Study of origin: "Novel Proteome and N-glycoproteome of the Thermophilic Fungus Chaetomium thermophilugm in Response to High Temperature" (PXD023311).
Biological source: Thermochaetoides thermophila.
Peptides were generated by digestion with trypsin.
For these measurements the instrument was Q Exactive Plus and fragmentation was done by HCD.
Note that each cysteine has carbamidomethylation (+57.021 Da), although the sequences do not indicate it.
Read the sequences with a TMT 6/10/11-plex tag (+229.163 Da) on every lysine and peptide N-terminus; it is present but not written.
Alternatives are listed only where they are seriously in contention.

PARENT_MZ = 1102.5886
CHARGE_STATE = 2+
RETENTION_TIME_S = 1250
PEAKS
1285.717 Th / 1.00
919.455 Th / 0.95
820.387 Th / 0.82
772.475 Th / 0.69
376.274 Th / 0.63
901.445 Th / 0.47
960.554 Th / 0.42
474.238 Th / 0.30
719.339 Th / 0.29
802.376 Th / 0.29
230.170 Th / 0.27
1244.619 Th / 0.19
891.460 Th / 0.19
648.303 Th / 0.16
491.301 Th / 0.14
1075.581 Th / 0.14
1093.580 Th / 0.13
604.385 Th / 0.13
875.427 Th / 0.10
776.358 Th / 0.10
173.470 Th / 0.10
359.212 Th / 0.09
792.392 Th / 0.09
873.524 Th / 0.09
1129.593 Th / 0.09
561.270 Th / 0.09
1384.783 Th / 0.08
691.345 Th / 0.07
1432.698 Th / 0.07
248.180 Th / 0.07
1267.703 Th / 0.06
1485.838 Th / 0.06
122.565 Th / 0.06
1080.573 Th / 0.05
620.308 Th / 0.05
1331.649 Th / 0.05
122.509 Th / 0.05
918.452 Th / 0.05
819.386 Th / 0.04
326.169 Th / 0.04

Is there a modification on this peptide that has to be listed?
The answer is no.

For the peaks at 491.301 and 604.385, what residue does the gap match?
A difference of 113.084 is observed; it matches leucine or isoleucine (L/I), residue mass 113.084.

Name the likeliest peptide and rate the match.
EDSSATVPIDSTPALDK, probability 0.99

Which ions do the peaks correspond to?
230.170 [intact tag], 326.169 [int(PID)], 359.212 [b1], 376.274 [y1], 474.238 [b2], 491.301 [y2], 561.270 [b3], 604.385 [y3], 620.308 [a4], 648.303 [b4], 691.345 [a5], 719.339 [b5], 772.475 [y5], 792.392 [a6], 802.376 [b6-H2O], 820.387 [b6], 873.524 [y6], 891.460 [a7], 901.445 [b7-H2O], 919.455 [b7], 960.554 [y7], 1075.581 [y8], 1093.580 [p-H2O^2+], 1129.593 [b9], 1244.619 [b10], 1267.703 [y10-H2O], 1285.717 [y10], 1331.649 [b11], 1384.783 [y11], 1432.698 [b12], 1485.838 [y12]

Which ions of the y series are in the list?
y1, y2, y3, y5, y6, y7, y8, y10, y11 and y12.

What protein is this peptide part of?
Dihydrolipoamide acetyltransferase component of pyruvate dehydrogenase complex (CTHT_0009610, G0S0D3, Chaetomium thermophilum), residues 136 to 152.

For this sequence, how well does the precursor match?
The computed m/z is 1102.5886; the error is therefore 0.0 ppm.

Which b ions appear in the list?
b1, b2, b3, b4, b5, b6, b7, b9, b10, b11 and b12.